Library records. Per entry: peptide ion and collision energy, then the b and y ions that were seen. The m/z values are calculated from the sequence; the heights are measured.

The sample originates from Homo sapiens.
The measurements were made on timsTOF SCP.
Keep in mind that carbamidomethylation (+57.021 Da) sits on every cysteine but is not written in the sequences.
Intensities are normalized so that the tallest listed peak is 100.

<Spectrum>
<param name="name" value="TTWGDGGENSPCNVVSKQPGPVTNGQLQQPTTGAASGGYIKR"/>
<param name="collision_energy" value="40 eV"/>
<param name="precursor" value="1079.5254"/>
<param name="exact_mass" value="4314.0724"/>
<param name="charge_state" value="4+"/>
<mz>426.2403 446.2034 540.7935 561.2303 591.3173 618.2518 639.8437 693.4042 767.9023 804.3159 918.3588 979.5320 1036.4606 1151.1010 1199.6273</mz>
<intensity>34 96 53 42 100 40 78 38 49 58 17 35 27 63 68</intensity>
<annotation>"y8(2+)" "b4" "y11(2+)" "b5" "y12(2+)" "b6" "y13(2+)" "y6" "y15(2+)" "b8" "b9" "y10" "b20(2+)" "y23(2+)" "y24(2+)"</annotation>
</Spectrum>

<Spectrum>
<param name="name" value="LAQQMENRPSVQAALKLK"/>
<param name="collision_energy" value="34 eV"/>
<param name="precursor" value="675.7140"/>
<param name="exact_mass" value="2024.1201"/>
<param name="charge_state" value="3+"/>
<mz>260.1969 313.1870 386.2580 388.2918 435.7922 441.2456 486.2400 501.3759 527.8346 572.2861 572.4130 578.2824 605.8851 643.4501 662.9066 727.3644 727.4279 771.5087 792.9481 819.4250 856.9774 883.4725 921.0067 956.5253</mz>
<intensity>32 47 38 39 43 75 42 37 41 35 33 51 46 41 79 35 19 28 55 15 100 26 7 37</intensity>
<annotation>"y2" "b3" "y7(2+)" "y3" "y8(2+)" "b4" "b8(2+)" "y4" "y10(2+)" "b5" "y5" "b10(2+)" "y11(2+)" "y6" "y12(2+)" "b13(2+)" "y13(2+)" "y7" "y14(2+)" "b15(2+)" "y15(2+)" "b16(2+)" "y16(2+)" "y17(2+)"</annotation>
</Spectrum>

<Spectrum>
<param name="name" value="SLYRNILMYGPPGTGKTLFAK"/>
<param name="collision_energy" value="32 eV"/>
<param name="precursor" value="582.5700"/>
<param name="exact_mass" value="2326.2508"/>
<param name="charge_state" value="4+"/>
<mz>218.1499 317.6690 365.2183 430.7531 510.2979 520.2878 558.8242 579.3501 587.3350 634.3307 668.8666 707.4451 734.3868 747.4148 764.4665 860.4988 865.5142 922.5356 991.5394 1019.5884 1173.6626</mz>
<intensity>34 55 49 61 100 9 62 34 83 60 91 63 57 69 70 74 41 35 17 33 17</intensity>
<annotation>"y2" "b5(2+)" "y3" "b7(2+)" "y10(2+)" "b4" "y11(2+)" "y5" "y12(2+)" "b5" "y13(2+)" "y6" "y14(2+)" "b6" "y7" "b7" "y8" "y9" "b8" "y10" "y12"</annotation>
</Spectrum>

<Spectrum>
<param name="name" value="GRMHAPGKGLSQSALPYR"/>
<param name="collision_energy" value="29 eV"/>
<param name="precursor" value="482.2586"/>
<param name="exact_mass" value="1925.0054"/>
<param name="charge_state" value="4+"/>
<mz>218.1212 338.1823 345.1703 354.1739 418.2214 435.2350 446.7321 482.2292 546.7902 548.3191 553.2664 610.3433 619.3562 706.3882 707.3406 834.4468 921.4789</mz>
<intensity>47 33 6 63 34 88 44 100 38 36 33 12 52 18 37 20 25</intensity>
<annotation>"y3(2+)" "y2" "b3" "b7(2+)" "b8(2+)" "y3" "b9(2+)" "b4" "b11(2+)" "y4" "b5" "y11(2+)" "y5" "y6" "b7" "y7" "y8"</annotation>
</Spectrum>

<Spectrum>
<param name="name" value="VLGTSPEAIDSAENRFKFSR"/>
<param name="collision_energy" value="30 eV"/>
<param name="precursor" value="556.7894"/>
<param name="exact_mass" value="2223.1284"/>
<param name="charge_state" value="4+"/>
<mz>477.7670 537.3143 542.2883 577.8069 621.3229 678.8364 684.3563 684.3828 735.3784 770.8970 835.4183 883.9446</mz>
<intensity>26 27 20 32 100 40 25 18 19 64 41 29</intensity>
<annotation>"y7(2+)" "y4" "y8(2+)" "y9(2+)" "y10(2+)" "y11(2+)" "b7" "y5" "y12(2+)" "y13(2+)" "y14(2+)" "y15(2+)"</annotation>
</Spectrum>

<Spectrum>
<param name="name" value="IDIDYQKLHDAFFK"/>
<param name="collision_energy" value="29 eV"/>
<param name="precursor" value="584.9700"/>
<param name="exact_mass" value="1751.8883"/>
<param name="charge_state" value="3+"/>
<mz>229.1183 294.1812 342.2024 441.2496 457.2293 503.2794 512.2867 621.3117 627.3137 648.8404 706.3539 762.8959 764.3726 820.4094 876.4462 877.4567</mz>
<intensity>68 97 75 43 86 48 54 43 91 57 72 52 43 100 9 9</intensity>
<annotation>"b2" "y2" "b3" "y3" "b4" "y8(2+)" "y4" "b10(2+)" "y5" "y10(2+)" "y11(2+)" "y12(2+)" "y6" "y13(2+)" "b7" "y7"</annotation>
</Spectrum>

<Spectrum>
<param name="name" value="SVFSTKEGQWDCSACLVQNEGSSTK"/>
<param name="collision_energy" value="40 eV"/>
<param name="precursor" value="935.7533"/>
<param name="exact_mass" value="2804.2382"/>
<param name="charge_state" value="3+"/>
<mz>334.1761 335.1925 421.2082 422.2245 425.6987 475.2329 479.2460 522.2559 531.7749 575.7800 608.2886 611.7902 633.2935 650.3508 713.3088 722.3315 756.8248 770.8401 779.3934 792.3434 836.4149 850.3901 872.3587 928.9008 949.4585 964.4734 978.4349 1062.5426 1222.5732</mz>
<intensity>36 32 23 33 49 49 38 36 45 54 24 45 32 38 42 36 45 48 6 38 44 100 38 44 27 20 47 7 16</intensity>
<annotation>"b3" "y3" "b4" "y4" "y8(2+)" "y9(2+)" "y5" "b5" "y10(2+)" "b10(2+)" "y6" "y11(2+)" "b11(2+)" "b6" "b12(2+)" "y7" "b13(2+)" "y14(2+)" "b7" "b14(2+)" "b8" "y8" "b15(2+)" "b16(2+)" "y9" "b9" "b17(2+)" "y10" "y11"</annotation>
</Spectrum>

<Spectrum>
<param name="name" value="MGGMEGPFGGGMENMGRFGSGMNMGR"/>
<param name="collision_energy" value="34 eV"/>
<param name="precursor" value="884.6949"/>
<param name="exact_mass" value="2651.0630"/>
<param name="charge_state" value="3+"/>
<mz>246.0907 363.1809 377.1312 506.1738 563.1953 585.2687 660.2480 665.2858 707.8105 752.3178 772.3318 807.3164 809.3393 864.3379 866.3627 894.8735 923.3842 956.4077 978.3808 996.9184 1045.4448 1073.9556 1109.4213 1138.4768 1145.4519</mz>
<intensity>60 24 44 78 60 67 40 33 33 29 45 42 35 42 17 52 47 42 27 52 17 41 30 100 21</intensity>
<annotation>"b3" "y3" "b4" "b5" "b6" "y11(2+)" "b7" "y6" "y13(2+)" "y7" "y14(2+)" "b8" "y8" "b9" "y16(2+)" "y17(2+)" "y18(2+)" "y9" "b11" "y19(2+)" "y20(2+)" "y21(2+)" "b12" "y22(2+)" "b23(2+)"</annotation>
</Spectrum>

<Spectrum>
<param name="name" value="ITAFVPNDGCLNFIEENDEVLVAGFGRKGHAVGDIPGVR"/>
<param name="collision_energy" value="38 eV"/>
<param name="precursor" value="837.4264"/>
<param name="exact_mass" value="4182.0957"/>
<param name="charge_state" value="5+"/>
<mz>215.1390 286.1761 428.2616 433.2445 510.7829 532.3130 541.3456 603.3411 629.3657 656.3726 681.3917 709.9024 713.3940 743.4086 811.9473 812.4625 847.4659 883.4996 897.0001 953.5421 1003.0764</mz>
<intensity>65 82 94 61 73 28 49 66 55 98 55 100 42 47 64 11 76 11 80 46 95</intensity>
<annotation>"b2" "b3" "y4" "b4" "y10(2+)" "b5" "y5" "y12(2+)" "b6" "y6" "y13(2+)" "y14(2+)" "y7" "b7" "y16(2+)" "y8" "y17(2+)" "y9" "y18(2+)" "y19(2+)" "y20(2+)"</annotation>
</Spectrum>

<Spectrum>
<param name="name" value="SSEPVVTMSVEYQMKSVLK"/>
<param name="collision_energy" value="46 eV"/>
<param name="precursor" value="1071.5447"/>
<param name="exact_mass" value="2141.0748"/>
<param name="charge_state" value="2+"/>
<mz>401.1667 500.2351 574.3923 599.3035 700.3512 705.4327 831.3917 1311.6978</mz>
<intensity>100 51 39 59 64 92 15 43</intensity>
<annotation>"b4" "b5" "y5" "b6" "b7" "y6" "b8" "y11"</annotation>
</Spectrum>